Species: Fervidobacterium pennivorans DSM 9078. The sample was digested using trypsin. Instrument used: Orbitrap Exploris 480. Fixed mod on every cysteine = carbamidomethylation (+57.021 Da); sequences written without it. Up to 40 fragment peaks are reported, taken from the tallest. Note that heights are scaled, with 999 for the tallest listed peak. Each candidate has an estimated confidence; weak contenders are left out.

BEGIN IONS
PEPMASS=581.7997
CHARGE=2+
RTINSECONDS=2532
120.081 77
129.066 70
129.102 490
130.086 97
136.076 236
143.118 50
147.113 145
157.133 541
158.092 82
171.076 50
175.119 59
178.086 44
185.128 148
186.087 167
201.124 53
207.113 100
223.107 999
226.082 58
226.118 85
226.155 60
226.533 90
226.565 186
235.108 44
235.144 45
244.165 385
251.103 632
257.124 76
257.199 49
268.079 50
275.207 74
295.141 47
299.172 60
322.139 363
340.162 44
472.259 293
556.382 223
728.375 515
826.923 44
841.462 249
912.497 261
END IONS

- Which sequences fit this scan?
  1) SYALGAQPMPK [almost certain]

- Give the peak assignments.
  int GA = 129.066, y1-H2O = 129.102, y1-NH3 = 130.086, Y immonium = 136.076, y1 = 147.113, int AL-CO = 157.133, int AL = 185.128, int YA-CO = 207.113, a2 = 223.107, int QP = 226.118, y2-H2O = 226.155, int YA = 235.108, y2 = 244.165, b2 = 251.103, int GAQ = 257.124, b3 = 322.139, y4 = 472.259, y7 = 728.375, y8 = 841.462, y9 = 912.497

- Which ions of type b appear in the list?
  b2 and b3.

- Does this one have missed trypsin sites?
  None present.

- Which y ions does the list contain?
  y1, y2, y4, y7, y8 and y9.

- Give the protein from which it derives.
  ABC-type dipeptide transport system, periplasmic component (Ferpe_0409, H9UAK6), residues 157 to 167.